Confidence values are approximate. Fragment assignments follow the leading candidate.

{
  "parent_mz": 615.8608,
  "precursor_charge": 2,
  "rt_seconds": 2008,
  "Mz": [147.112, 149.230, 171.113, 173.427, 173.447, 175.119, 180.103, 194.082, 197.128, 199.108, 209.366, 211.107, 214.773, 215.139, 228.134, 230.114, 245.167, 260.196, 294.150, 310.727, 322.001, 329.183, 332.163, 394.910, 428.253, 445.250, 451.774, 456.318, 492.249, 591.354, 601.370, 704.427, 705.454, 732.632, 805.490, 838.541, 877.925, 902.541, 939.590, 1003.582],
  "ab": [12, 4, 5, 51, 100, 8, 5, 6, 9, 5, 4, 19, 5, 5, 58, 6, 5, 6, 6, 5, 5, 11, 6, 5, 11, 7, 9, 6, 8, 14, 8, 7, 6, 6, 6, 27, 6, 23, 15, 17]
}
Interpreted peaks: 147.112 y1, 260.196 y2, 591.354 y5, 704.427 y6, 805.490 y7, 902.541 y8, 451.774 y8 2+, 1003.582 y9, 228.134 b2, 329.183 b3, 456.318 y4-CH4SO, 838.541 y8-CH4SO, 939.590 y9-CH4SO, 211.107 b2-NH3, 332.163 LAM(+15.99) internal, 445.250 LAM(+15.99)L internal
Candidate: VQTPTLAM(+15.99)LLK 99%
PTMs: oxidation on M8
Elemental formula: C55H99N13O16S
Calculated mass: 1229.7053 Da
Precursor mass error: +1.4 ppm
Matched intensity: 46%
Bond coverage: 7 of 10
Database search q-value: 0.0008
From protein: DNA topoisomerase 3 (topB2, Q185E5)
Location: 191-201
Taxon: Clostridioides difficile
Precursor neutral mass: 1229.707 Da
Order not fixed by the main ion series: V1-Q2, A7-L9

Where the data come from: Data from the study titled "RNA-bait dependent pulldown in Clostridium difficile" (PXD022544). The origin of the sample is Clostridioides difficile 630. Recorded for this sample: strain: 630; material: cell lysate; extract: RNA-bait pull-down eluate (streptavidin beads). The proteins underwent trypsin digestion. Instrument: Orbitrap Fusion, HCD.